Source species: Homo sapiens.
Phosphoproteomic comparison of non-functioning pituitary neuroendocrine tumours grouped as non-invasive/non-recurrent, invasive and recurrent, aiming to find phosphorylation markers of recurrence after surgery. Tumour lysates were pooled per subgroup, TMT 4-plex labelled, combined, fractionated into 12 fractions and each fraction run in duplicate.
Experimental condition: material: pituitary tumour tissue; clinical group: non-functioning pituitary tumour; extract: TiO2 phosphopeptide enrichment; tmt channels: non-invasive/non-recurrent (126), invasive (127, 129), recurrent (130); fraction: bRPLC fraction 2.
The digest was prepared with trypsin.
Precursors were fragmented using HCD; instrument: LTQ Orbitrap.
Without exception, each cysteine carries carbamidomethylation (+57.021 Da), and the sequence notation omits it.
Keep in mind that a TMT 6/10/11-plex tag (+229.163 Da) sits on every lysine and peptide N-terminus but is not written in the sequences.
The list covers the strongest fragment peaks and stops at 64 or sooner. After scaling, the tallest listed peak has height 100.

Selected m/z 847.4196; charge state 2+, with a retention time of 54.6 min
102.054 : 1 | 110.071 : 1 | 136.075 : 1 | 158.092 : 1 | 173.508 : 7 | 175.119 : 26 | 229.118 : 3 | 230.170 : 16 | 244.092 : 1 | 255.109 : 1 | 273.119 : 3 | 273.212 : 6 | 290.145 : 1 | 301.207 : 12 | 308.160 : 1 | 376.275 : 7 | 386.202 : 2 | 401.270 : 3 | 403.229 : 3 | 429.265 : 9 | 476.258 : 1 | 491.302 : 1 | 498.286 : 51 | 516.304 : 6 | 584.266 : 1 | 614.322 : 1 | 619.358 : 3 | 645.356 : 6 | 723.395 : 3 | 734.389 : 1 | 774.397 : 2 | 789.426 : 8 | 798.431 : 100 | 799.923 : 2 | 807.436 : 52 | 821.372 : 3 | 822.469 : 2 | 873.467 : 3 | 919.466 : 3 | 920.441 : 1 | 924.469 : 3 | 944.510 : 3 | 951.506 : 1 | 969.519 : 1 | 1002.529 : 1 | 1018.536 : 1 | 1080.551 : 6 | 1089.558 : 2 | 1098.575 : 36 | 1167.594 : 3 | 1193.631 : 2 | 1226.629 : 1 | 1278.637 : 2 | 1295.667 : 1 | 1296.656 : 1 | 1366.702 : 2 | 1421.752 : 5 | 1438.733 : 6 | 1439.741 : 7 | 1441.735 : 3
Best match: AQS(ph)PGAVEEILDR
Reliability: near certain, 99%
Not ruled out: nothing close
Chemical formula: C66[13C]4H118N18[15N]O27P
Precursor error: -2.4 ppm
Bond coverage: 10 of 12
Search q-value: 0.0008
Taxon: Homo sapiens
Neutral mass: 1692.825 Da
Order not fixed by the main ion series: P4-G5, E9-I10
Assigned peaks: [(175.119, "y(1)"), (290.145, "y(2)"), (403.229, "y(3)"), (645.356, "y(5)"), (774.397, "y(6)"), (873.467, "y(7)"), (944.510, "y(8)"), (1098.575, "y(10)"), (301.207, "b(1)"), (429.265, "b(2)"), (821.372, "b(6)"), (920.441, "b(7)"), (158.092, "y(1)-17"), (273.119, "y(2)-17"), (386.202, "y(3)-17"), (1167.594, "y(11)-98"), (1295.667, "y(12)-98"), (498.286, "b(3)-98"), (723.395, "b(6)-98"), (822.469, "b(7)-98"), (951.506, "b(8)-98"), (1080.551, "b(9)-98"), (1193.631, "b(10)-98"), (1421.752, "b(12)-98"), (273.212, "a(1)"), (401.270, "a(2)"), (798.431, "parent-98^2"), (229.118, "int. VE"), (102.054, "imm. E"), (230.170, "cleaved tag")]